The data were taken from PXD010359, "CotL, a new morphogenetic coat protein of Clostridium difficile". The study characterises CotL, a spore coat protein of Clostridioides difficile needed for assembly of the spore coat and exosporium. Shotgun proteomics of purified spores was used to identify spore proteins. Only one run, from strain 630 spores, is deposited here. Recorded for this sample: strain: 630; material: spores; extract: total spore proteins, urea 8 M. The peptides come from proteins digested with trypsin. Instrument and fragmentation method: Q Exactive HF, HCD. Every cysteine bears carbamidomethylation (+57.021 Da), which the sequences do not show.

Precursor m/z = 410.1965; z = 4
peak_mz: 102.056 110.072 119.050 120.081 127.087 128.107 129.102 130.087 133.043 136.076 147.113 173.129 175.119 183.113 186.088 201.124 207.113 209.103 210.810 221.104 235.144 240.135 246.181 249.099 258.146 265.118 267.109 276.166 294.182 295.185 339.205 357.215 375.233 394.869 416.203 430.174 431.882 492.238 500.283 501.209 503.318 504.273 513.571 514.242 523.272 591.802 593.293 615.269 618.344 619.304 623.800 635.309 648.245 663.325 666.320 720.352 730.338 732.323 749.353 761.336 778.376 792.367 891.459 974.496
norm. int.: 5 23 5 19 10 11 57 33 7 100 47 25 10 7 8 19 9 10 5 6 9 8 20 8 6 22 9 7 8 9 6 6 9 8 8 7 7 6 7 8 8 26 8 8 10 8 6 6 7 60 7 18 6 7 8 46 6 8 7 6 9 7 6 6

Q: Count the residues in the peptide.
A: 13 residues long.

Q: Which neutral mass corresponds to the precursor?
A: Applying (m/z − 1.00728) × 4 yields 1636.757 Da.

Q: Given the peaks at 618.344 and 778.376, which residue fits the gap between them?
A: Here the gap is 160.032, a match for cysteine (C) with carbamidomethylation with its residue mass of 160.031.

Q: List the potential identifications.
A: VYEHAM[Oxidation]LCDKEVK
Probability: 99%

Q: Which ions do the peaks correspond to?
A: y1 +K = 147.113 | y2 +V = 246.181 | y4 +KE = 503.318 | y5 +D = 618.344 | y6 +C = 778.376 | y7 +L = 891.459 | y10^2 +HAM[Oxidation] = 623.800 | y10^3 = 416.203 | y12^3 +YE = 513.571 | y1-H2O = 129.102 | y1-NH3 = 130.087 | y3-H2O = 357.215 | y8-CH4SO = 974.496 | y10-CH4SO^2 = 591.802 | a2 = 235.144 | internal YEH = 430.174 | internal YEHA = 501.209 | imm. E = 102.056 | imm. H = 110.072 | imm. C(cam) = 133.043 | imm. Y = 136.076

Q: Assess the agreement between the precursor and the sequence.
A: The computed m/z is 410.1970; the error is therefore -1.2 ppm.

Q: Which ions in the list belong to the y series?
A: y1, y2, y4, y5, y6, y7, y10 and y12.

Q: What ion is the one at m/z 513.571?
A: Peak at m/z 513.571, assigned y12^3: the last 12 residues (YEHAMLCDKEVK), charge 3+.